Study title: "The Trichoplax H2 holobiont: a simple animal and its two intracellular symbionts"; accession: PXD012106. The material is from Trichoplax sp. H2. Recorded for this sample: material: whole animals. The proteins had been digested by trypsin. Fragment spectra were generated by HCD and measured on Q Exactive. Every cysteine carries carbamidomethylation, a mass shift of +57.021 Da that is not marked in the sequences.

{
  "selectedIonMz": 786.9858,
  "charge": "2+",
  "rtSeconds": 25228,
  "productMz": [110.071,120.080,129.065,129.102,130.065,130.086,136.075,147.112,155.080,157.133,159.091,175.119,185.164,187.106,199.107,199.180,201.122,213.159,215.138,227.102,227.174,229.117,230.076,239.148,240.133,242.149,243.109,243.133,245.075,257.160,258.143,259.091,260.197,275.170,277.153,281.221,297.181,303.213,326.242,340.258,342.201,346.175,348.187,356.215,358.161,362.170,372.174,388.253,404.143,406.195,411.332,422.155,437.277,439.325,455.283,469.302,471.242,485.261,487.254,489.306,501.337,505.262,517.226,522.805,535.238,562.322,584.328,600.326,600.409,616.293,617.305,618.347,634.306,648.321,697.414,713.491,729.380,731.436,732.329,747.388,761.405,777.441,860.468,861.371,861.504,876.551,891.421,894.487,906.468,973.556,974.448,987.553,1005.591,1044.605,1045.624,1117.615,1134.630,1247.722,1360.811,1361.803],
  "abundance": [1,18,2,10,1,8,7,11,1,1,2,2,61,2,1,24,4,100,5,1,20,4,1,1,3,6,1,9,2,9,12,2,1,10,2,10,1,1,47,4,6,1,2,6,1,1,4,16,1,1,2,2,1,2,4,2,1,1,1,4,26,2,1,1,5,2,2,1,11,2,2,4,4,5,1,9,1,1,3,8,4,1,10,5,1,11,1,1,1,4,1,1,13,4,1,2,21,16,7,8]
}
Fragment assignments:
y(1) +K: 147.112
y(2) +Q: 275.170
y(3) +L: 388.253
y(4) +L: 501.337
y(5) +V: 600.409
y(6) +L: 713.491
y(7) +Y: 876.551
y(8) +E: 1005.591
y(9) +E: 1134.630
y(10) +L: 1247.722
y(11) +L: 1360.811
b(2) +VL: 213.159
b(3) +L: 326.242
b(4) +L: 439.325
b(6) +EE: 697.414
b(7) +Y: 860.468
b(8) +L: 973.556
y(1)-H2O: 129.102
y(1)-NH3: 130.086
y(2)-H2O: 257.160
y(2)-NH3: 258.143
y(9)-NH3: 1117.615
a(2): 185.164
a(4): 411.332
int LL-CO: 199.180
int LE-CO: 215.138
int LL: 227.174
int LQ: 242.149
int LE: 243.133
int EE: 259.091
int YL: 277.153
int LLL: 340.258
int LLE: 356.215
int LEE: 372.174
int EEY-H2O: 404.143
int EYL: 406.195
int EEY: 422.155
int LLLE: 469.302
int LLEE: 485.261
int YLVL: 489.306
int EYLV: 505.262
int LEEY: 535.238
Imm-Y: 136.075
y(11) isotope: 1361.803
Peptide: VLLLEEYLVLLQK (confident, 99%)
Modified residues: none
Chemical formula: C76H129N15O20
Mass error: +2.0 ppm
Share of listed intensity explained: 79%
Bonds covered: 11 of 12
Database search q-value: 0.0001
Protein: Rho guanine nucleotide exchange factor 11 (TRIADDRAFT_62108, B3SCV3)
Precursor neutral mass: 1571.957 Da